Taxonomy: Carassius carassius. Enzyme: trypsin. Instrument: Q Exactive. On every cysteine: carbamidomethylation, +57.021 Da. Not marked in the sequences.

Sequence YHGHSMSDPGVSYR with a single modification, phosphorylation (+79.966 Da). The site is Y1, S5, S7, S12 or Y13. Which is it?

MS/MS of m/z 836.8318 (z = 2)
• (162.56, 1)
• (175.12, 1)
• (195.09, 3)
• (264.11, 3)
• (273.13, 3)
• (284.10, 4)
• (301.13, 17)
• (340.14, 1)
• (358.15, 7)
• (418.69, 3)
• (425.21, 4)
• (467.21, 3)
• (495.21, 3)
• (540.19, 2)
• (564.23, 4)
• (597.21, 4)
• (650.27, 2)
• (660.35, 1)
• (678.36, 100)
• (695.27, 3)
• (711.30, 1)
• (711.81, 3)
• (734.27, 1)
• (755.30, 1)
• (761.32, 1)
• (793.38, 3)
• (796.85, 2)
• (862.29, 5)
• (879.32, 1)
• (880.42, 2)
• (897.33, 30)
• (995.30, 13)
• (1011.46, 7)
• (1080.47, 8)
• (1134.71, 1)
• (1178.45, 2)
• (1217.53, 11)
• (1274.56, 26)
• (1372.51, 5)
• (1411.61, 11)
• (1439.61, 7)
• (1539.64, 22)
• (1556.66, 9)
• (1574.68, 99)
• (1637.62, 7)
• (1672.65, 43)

S5 accounts for y8 at 880.42 and y9 at 1011.46, which S7 cannot do. Localization to S5 is in line with b2 at 301.13, b3 at 358.15 and y12 at 1372.51; localization to Y1 is not. Modification at S5 explains y6 at 678.36, b8 at 995.30 and y9 at 1011.46; modification at S12 does not. The modification is located at S5, i.e. YHGHS[+79.9663]MSDPGVSYR.

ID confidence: very high, 99%
Marked peaks: 175.12 = y1, 425.21 = y3, 678.36 = y6, 793.38 = y7, 880.42 = y8, 1011.46 = y9, 1178.45 = y10, 1372.51 = y12, 755.30 = y13^2, 301.13 = b2, 358.15 = b3, 495.21 = b4, 995.30 = b8, 660.35 = y6-H2O, 1080.47 = y10-H3PO4, 1217.53 = y11-H3PO4, 1274.56 = y12-H3PO4, 1411.61 = y13-H3PO4, 340.14 = b3-H2O, 564.23 = b5-H3PO4, 695.27 = b6-H3PO4, 897.33 = b8-H3PO4, 273.13 = a2, 467.21 = a4, 1672.65 = p, 195.09 = HG internal